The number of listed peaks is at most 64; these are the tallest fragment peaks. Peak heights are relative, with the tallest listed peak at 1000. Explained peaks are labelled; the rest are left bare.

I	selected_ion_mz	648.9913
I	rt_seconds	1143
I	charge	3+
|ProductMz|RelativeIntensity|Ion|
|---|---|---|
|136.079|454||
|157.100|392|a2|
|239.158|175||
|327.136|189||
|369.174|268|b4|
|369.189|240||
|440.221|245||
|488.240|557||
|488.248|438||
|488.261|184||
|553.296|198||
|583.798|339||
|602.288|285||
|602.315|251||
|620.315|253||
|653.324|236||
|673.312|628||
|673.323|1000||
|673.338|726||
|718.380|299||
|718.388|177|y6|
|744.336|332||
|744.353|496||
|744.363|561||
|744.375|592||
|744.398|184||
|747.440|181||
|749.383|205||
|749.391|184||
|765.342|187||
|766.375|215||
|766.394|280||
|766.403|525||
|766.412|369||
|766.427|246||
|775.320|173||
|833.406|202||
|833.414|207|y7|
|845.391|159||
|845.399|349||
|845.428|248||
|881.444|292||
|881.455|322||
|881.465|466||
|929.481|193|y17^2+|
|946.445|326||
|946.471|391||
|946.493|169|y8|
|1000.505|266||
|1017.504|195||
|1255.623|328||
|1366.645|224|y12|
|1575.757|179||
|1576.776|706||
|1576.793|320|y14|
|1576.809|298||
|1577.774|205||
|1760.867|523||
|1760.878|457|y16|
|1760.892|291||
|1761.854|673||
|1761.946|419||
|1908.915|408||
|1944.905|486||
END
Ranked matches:
- SPPSPLSGEFLDTKDRQA [strong]
Modified residues: none; Formula: C84H133N23O30; Calculated monoisotopic mass: 1943.9589 Da; Precursor mass error: -3.5 ppm; Intensity explained: 11%; Observed mass: 1943.952 Da

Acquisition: Sampled organism(s): Homo sapiens. Conditions of this sample: run type: fraction series; strain: IHW09084; material: HLA-homozygous B lymphoblastoid cells; medium: RPMI with 15% fetal bovine serum and sodium pyruvate; extract: HLA-DQ-bound peptides (SPVL3 antibody affinity eluate); fraction: RP-HPLC fraction 20. No protease was added before measurement. MS instrument: TripleTOF 5600.